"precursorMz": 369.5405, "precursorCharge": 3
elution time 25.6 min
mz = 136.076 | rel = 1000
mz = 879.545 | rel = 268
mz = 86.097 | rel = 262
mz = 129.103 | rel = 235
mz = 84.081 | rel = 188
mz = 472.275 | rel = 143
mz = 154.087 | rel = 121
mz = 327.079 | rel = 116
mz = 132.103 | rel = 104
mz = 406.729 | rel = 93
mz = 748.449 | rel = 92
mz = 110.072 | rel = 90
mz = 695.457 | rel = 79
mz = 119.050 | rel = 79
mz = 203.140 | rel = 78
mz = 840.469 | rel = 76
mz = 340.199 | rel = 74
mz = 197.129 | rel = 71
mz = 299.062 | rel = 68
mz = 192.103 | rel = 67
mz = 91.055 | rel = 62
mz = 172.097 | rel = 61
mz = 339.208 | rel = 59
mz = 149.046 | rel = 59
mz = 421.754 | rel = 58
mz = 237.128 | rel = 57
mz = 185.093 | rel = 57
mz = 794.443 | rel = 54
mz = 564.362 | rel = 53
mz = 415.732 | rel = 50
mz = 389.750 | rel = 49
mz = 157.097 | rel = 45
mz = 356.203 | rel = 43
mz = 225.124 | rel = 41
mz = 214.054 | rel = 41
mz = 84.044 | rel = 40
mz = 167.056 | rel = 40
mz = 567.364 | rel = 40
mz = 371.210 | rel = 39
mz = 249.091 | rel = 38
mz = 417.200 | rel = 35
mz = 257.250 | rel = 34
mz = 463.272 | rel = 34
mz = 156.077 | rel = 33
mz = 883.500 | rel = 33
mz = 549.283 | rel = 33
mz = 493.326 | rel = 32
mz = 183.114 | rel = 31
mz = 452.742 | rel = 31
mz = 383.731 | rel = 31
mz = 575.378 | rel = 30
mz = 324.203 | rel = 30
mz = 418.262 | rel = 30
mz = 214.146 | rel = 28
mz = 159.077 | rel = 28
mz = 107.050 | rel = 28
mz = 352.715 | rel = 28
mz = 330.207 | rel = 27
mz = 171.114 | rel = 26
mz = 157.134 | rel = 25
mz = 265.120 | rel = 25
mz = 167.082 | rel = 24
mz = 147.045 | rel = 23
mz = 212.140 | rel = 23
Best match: YTM[+15.9949]KKVHAL [very high]
Modified residues: oxidation on M3
Monoisotopic mass: 1105.5954 Da
Explained intensity: 52%
Backbone bonds with an ion: 7 of 8
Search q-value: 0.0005
Protein match: Tissue factor pathway inhibitor (TFPI, P10646)
Residues: 3-11
Fragment ions: K-NH3 immonium = 84.081, L/I immonium = 86.097, H immonium = 110.072, y1 = 132.103, Y immonium = 136.076, y2 = 203.140, internal TM[+15.9949] = 249.091, b2 = 265.120, y3 = 340.199, y7-CH4SO^2 = 389.750, y7^2 = 421.754, b7^2 = 452.742, y8-H2O^2 = 463.272, y8^2 = 472.275, internal KKVH = 493.326, y5 = 567.364, y6 = 695.457, y8-CH4SO = 879.545

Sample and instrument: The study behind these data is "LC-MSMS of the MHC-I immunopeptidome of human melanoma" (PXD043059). Derived from Homo sapiens. Sample details: extract: MHC class I immunoprecipitated peptides. Was there a digestion step? No, the peptides were measured without protease treatment. The mass spectrometer was orbitrap.